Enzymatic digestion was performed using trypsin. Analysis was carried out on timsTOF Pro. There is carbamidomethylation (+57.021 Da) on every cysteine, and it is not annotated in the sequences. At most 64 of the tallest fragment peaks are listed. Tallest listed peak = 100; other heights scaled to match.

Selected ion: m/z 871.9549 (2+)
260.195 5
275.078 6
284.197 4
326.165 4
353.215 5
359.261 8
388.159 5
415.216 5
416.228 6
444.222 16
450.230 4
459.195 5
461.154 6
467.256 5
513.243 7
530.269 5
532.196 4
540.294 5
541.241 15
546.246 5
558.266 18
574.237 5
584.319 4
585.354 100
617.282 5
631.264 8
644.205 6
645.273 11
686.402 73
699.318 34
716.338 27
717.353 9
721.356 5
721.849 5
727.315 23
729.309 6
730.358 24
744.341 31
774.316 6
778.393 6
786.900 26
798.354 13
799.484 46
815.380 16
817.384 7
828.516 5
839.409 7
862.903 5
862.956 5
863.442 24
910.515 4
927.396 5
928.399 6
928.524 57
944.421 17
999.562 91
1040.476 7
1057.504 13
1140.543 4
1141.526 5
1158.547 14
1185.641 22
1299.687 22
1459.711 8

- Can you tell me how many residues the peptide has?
  Number of residues: 15.

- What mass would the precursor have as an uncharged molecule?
  Result 1741.895 Da; calc: (m/z − 1.00728) × 2.

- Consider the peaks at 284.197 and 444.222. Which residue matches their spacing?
  The match is cysteine (C) with carbamidomethylation: gap 160.025, residue mass 160.031.

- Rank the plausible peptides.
  1. VALCNWAELTPEVLK (prob. 99%)

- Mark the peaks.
  - y5, 585.354
- y9, 999.562
- y6, 686.402
- y8, 928.524
- y7, 799.484
- b6, 744.341
- y13(2+), 786.900
- y12(2+), 730.358
- parent-NH3(2+), 863.442
- b6-NH3, 727.315
- y10, 1185.641
- y11, 1299.687
- b5, 558.266
- b8, 944.421
- b7, 815.380
- b4, 444.222
- b5-NH3, 541.241
- b10, 1158.547
- b7-NH3, 798.354
- b9, 1057.504
- y3, 359.261
- y12, 1459.711
- b9-NH3, 1040.476
- int(CN), 275.078
- y13-NH3(2+), 778.393
- a4, 416.228
- int(CNW), 461.154
- b8-NH3 iso1, 928.399
- int(LCN), 388.159
- b10-NH3, 1141.526
- y2, 260.195
- int(ALCN), 459.195
- b8-NH3, 927.396
- int(LCNW), 574.237
- int(AELT), 415.216
- y12-H2O(2+), 721.356
- y12-NH3(2+), 721.849
- a5, 530.269
- b3, 284.197
- y8-H2O, 910.515
- int(CNWA), 532.196
- int(PEV), 326.165
- y10-H2O(2+), 584.319
- b10-H2O, 1140.543

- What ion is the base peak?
  Ion y5 is the peak at m/z 585.354: the last 5 residues (PEVLK), charge 1+.